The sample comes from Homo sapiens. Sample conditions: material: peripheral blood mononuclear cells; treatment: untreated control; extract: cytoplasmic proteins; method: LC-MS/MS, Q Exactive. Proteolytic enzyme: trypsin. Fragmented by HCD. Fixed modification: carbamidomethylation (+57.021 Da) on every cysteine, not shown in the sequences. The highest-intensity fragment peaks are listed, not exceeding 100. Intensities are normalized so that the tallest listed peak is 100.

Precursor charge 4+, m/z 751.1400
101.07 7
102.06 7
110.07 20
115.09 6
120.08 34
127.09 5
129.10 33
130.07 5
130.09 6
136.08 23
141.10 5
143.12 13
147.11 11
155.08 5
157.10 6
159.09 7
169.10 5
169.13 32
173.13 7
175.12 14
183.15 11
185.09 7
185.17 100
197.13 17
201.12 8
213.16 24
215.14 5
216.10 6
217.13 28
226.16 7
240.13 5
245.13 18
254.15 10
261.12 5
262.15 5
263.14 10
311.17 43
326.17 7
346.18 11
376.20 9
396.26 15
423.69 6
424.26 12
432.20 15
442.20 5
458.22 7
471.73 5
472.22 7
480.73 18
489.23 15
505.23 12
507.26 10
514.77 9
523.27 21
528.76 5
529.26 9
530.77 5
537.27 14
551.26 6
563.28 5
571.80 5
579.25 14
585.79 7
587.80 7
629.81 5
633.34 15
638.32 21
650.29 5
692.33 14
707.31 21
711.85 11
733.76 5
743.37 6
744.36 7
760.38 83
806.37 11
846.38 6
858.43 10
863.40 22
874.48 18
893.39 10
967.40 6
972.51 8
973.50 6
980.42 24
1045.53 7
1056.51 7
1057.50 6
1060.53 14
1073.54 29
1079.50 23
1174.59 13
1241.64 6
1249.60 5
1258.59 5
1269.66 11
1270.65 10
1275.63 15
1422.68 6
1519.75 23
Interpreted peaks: 101.07 (imm(Q)); 102.06 (imm(E)); 110.07 (imm(H)); 120.08 (imm(F)); 175.12 (y1); 185.17 (a2); 213.16 (b2); 245.13 (y2-NH3); 262.15 (y2); 346.18 (int. PFT); 376.20 (y3); 442.20 (int. PSQE); 505.23 (y4); 507.26 (y13^3); 530.77 (y9^2); 579.25 (int. PSQEH); 587.80 (y10^2); 629.81 (y11-NH3^2); 633.34 (y5); 638.32 (y11^2); 692.33 (int. PSQEHL); 711.85 (y12^2); 743.37 (y6-H2O); 744.36 (y6-NH3); 760.38 (y13^2); 858.43 (y15^2); 874.48 (y7); 1060.53 (y9); 1174.59 (y10); 1258.59 (y11-NH3); 1269.66 (b12-NH3); 1275.63 (y11); 1422.68 (y12); 1519.75 (y13)
Match: VIPSQEHLN[Deamidated]GPLPVPFTNGEIQKENSR - 90% or VIPSQ[Deamidated]EHLNGPLPVPFTNGEIQKENSR - 5%
Same sequence; the site is what is uncertain.
Chemical formula: C132H209N37O43; Error: +0.1 ppm; Bonds covered: 13 of 26; From protein: Na(+)/H(+) exchange regulatory cofactor NHE-RF1 (NHERF1, O14745); Organism: Homo sapiens